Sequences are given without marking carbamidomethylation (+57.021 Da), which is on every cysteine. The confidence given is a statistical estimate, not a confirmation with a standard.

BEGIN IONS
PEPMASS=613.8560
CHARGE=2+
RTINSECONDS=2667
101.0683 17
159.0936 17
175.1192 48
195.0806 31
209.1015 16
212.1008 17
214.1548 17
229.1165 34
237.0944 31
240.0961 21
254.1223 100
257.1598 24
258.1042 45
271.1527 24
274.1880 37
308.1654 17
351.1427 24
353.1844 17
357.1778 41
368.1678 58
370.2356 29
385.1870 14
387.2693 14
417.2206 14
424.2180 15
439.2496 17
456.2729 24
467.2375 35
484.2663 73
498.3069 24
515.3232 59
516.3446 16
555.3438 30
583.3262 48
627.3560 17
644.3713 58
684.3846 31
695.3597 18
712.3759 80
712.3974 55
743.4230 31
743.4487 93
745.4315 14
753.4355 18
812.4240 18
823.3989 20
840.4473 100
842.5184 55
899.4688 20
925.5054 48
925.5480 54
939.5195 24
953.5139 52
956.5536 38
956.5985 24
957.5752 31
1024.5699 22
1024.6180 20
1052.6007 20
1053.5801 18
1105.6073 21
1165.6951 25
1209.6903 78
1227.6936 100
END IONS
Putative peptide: NRNVVEQLVR
Posterior probability: 99%
Other contenders: none
PTMs: none
Chemical formula: C51H91N19O16
Theoretical neutral mass: 1225.6891 Da
Matched intensity: 55%
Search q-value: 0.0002
Observed mass: 1225.697 Da
Order not shown by the fragments: N1-R2
Fragment assignments: y_1 175.1192 | internal-VE 229.1165 | b_2-NH3 254.1223 | y_2-NH3 257.1598 | b_2 271.1527 | y_2 274.1880 | internal-VEQ 357.1778 | b_3-NH3 368.1678 | b_3 385.1870 | y_3 387.2693 | b_4-NH3 467.2375 | b_4 484.2663 | y_4-NH3 498.3069 | y_4 515.3232 | b_5 583.3262 | y_5-NH3 627.3560 | y_5 644.3713 | a_6 684.3846 | b_6-NH3 695.3597 | b_6 712.3759 | y_6 743.4487 | b_7-NH3 823.3989 | b_7 840.4473 | y_7 842.5184 | y_8-NH3 939.5195 | b_8 953.5139 | y_8 956.5536 | b_9 1052.6007

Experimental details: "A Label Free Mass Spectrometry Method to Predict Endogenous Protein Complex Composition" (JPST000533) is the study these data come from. The specimen is from Arabidopsis thaliana. Protein correlation profiling of native soluble leaf extracts from Arabidopsis to predict the composition of endogenous protein complexes. RuBisCO-depleted cytosol-enriched extracts from two biological replicates were separated by size exclusion and ion exchange chromatography, and each fraction was analysed by label-free LC-MS/MS; elution profiles were clustered to predict complexes. Digestion: trypsin.